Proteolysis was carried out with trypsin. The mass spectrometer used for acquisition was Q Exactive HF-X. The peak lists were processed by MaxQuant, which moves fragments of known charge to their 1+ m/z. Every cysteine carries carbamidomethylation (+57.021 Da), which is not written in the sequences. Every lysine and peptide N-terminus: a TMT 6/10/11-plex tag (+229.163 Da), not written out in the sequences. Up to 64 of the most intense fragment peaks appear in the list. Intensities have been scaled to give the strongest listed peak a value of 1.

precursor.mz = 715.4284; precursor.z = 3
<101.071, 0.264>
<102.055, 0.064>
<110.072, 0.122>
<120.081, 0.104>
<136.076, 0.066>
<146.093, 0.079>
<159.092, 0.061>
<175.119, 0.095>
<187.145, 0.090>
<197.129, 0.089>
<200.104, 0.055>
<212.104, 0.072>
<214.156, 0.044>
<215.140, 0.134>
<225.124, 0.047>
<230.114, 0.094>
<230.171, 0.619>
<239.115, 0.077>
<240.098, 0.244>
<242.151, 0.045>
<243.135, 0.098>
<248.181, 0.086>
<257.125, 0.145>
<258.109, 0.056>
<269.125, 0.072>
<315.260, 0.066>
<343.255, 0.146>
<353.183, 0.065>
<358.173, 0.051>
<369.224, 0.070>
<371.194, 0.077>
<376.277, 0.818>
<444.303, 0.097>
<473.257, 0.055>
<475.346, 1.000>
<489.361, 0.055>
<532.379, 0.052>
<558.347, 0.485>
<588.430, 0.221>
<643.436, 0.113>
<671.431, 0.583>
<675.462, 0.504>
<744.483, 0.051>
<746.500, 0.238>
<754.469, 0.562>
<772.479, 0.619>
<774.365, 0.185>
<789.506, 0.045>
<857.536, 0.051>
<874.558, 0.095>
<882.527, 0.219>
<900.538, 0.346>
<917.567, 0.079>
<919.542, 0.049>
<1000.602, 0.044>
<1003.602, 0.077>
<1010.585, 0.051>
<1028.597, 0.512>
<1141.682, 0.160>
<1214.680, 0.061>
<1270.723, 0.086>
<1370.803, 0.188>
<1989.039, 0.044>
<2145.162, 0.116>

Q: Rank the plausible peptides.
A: ITNLTQQLEQASIVK, probability 99%

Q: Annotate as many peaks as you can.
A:
y1+ 376.277
y2+ 475.346
y3+ 588.430
y4+ 675.462
y5+ 746.500
y6+ 874.558
y7+ 1003.602
b1+ 343.255
b2+ 444.303
b3+ 558.347
b4+ 671.431
b5+ 772.479
b6+ 900.538
b7+ 1028.597
b8+ 1141.682
b9+ 1270.723
y6-NH3+ 857.536
b5-H2O+ 754.469
b6-H2O+ 882.527
b7-H2O+ 1010.585
a1+ 315.260
a4+ 643.436
a5+ 744.483
a7+ 1000.602
internal LT-CO 187.145
internal LT-H2O 197.129
internal QA 200.104
internal TQ-H2O 212.104
internal QL-CO 214.156
internal LT 215.140
internal LE-H2O 225.124
internal TQ 230.114
internal EQ-H2O 240.098
internal QL 242.151
internal LE 243.135
internal QQ 257.125
internal EQ 258.109
internal QLE-H2O 353.183
internal TQQ 358.173
internal QLE 371.194
Q immonium 101.071
E immonium 102.055
tag ion 230.171

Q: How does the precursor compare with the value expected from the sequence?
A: The calculated m/z comes out at 715.4279, for an error of +0.7 ppm.